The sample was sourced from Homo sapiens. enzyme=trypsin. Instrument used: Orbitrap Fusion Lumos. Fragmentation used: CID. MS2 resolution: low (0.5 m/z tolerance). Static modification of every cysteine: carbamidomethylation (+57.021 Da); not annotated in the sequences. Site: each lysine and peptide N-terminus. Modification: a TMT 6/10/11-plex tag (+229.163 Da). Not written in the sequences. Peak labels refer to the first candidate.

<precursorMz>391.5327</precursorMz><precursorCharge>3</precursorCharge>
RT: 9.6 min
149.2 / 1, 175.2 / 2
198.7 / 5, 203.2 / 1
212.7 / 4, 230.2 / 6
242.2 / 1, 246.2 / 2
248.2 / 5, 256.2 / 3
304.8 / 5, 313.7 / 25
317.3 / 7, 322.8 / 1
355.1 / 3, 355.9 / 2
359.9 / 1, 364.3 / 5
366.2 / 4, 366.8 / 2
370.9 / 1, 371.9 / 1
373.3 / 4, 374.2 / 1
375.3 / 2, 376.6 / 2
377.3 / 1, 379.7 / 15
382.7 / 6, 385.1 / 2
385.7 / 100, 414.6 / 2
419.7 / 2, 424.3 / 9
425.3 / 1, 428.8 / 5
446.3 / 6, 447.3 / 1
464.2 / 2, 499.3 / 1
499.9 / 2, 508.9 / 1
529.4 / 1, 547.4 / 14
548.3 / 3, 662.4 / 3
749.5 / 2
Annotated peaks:
212.7	b2 2+
256.2	b3 2+
304.8	b4-H2O 2+
313.7	b4 2+
317.3	y3
364.3	b5 2+
366.2	y7-H2O 2+
385.7	precursor-H2O 3+
419.7	b6-H2O 2+
424.3	b2
425.3	b2 isotope
428.8	b6 2+
446.3	y4
447.3	y4 isotope
547.4	y5
548.3	y5 isotope
662.4	y6
Best hit: GHSDTEAAR
Est. probability: 99%
Close rivals: -
Elemental formula: C44[13C]4H78N15[15N]O18
Theoretical neutral mass: 1171.5785 Da
Cleavages seen: 5 of 8
Source protein: E3 SUMO-protein ligase ZNF451 (ZNF451, Q9Y4E5)
Location: 123-131
Taxon: Homo sapiens
Observed mass: 1171.576 Da
Residues the ladder does not order: G1-H2, A7-R9